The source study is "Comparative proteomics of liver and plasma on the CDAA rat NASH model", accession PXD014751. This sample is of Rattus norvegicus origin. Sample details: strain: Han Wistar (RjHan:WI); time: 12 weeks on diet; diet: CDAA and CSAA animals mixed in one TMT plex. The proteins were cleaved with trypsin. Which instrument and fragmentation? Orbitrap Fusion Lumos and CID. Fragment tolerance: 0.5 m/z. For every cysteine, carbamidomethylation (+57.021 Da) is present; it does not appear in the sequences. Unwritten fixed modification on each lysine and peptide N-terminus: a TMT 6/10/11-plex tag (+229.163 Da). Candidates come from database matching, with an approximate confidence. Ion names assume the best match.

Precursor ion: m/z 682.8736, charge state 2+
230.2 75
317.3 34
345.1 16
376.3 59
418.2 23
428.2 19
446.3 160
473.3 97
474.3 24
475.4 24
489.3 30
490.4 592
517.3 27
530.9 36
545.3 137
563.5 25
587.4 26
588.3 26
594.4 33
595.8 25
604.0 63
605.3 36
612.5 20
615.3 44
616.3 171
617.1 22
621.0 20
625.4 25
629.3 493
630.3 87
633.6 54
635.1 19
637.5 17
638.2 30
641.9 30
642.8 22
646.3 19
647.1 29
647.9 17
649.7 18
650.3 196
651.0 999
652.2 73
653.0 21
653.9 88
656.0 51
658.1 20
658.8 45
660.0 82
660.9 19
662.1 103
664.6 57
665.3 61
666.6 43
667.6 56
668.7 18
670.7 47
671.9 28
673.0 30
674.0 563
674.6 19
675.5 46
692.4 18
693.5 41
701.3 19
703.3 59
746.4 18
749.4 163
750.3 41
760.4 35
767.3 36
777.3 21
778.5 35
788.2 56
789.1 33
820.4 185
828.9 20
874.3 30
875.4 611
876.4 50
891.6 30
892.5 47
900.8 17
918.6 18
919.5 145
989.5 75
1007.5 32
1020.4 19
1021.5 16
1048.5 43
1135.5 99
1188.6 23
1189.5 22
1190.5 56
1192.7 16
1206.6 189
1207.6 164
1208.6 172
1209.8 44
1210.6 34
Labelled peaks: 317.3: b1; 376.3: y1; 418.2: a2; 428.2: b2-H2O; 446.3: b2; 473.3: y2-NH3; 474.3: y2-NH3 isotope; 490.4: y2; 517.3: a3; 545.3: b3; 587.4: y3-H2O; 605.3: y3; 616.3: b4; 617.1: b4 isotope; 674.0: precursor-H2O^2; 703.3: b5; 749.4: y5; 750.3: y5 isotope; 760.4: b6; 820.4: y6; 875.4: b7; 876.4: b7 isotope; 919.5: y7; 989.5: b8; 1048.5: y8
Suggested sequence: SEVASGDNK
Probability: 0.99
Molecular formula: C51[13C]8H99N13[15N]2O21 | Intensity explained: 42% | Cleavages seen: 8 of 8 | Protein match: 14-3-3 protein beta/alpha (Ywhab, P35213) | Species: Rattus norvegicus | Precursor neutral mass: 1363.733 Da